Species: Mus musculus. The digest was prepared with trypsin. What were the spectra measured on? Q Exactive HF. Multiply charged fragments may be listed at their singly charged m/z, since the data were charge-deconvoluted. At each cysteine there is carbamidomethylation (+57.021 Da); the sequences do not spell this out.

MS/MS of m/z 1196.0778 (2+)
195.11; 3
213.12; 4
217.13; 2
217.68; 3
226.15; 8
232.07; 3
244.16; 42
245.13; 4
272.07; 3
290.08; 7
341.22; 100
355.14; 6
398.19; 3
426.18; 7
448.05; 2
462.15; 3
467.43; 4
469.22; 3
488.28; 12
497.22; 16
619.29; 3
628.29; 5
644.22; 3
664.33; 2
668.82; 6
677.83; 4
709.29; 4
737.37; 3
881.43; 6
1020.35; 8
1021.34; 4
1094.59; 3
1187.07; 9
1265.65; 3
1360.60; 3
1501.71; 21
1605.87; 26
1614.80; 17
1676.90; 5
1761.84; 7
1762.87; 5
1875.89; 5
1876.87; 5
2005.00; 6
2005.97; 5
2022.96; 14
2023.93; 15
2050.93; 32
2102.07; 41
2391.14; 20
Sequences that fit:
1. ECPPCAAPDLLGGPSVFIFPPK + a sodium ion in place of a proton (+21.982 Da) (site open) | toss-up, 40%
2. something else | toss-up, 60%
Measured neutral mass: 2390.141 Da
Interpreted peaks: y3 341.22, y2 244.16, y20 2102.07, b19 2050.93, y15 1605.87, precursor 2391.14, int PPCAA 497.22, y4 488.28, precursor-H2O²⁺ 1187.07, b9 1020.35, y2-H2O 226.15, int PPCA 426.18, b2 290.08, y19 2005.00, int CPP 355.14, y16 1676.90, int FP 245.13, b2-H2O 272.07, int CA 232.07, b5 644.22, int PP 195.11, int FP-CO 217.13